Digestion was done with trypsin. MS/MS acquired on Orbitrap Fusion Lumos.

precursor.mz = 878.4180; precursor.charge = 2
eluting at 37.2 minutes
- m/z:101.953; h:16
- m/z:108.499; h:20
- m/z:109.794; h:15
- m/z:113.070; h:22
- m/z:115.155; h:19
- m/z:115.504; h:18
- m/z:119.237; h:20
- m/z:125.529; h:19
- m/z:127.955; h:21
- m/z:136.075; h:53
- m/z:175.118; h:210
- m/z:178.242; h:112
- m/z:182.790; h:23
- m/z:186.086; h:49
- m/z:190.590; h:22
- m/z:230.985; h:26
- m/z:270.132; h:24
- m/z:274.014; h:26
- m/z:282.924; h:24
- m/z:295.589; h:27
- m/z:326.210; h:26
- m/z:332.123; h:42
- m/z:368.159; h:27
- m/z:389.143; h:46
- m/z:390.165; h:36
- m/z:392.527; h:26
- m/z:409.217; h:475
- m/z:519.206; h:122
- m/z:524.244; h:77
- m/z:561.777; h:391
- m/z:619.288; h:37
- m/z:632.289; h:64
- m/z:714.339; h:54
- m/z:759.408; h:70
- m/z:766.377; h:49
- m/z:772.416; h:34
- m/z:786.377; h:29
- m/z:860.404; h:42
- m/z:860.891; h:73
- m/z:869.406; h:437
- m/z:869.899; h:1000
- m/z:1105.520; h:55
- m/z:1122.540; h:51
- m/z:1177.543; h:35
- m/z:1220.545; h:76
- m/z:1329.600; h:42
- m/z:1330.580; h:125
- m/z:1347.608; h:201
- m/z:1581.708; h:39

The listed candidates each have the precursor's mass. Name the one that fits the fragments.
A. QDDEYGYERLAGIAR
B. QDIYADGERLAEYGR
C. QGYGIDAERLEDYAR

Answer: C, QGYGIDAERLEDYAR. Per candidate, the matched b and y ions number 2 for A, 3 for B and 9 for C.

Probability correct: 99%
What each peak is:
- 869.90: prec-NH3(2+)
- 409.22: y3
- 869.41: prec-H2O(2+)
- 561.78: y9(2+)
- 175.12: y1
- 1347.61: b12
- 1330.58: b12-NH3
- 524.24: y4
- 1220.55: y10-NH3
- 1105.52: y9-NH3
- 136.08: immonium Y
- 1122.54: y9
- 186.09: b2
- 389.14: b4-NH3
- 1329.60: b12-H2O
- 332.12: b3-NH3
- 1581.71: b14
- 619.29: y10(2+)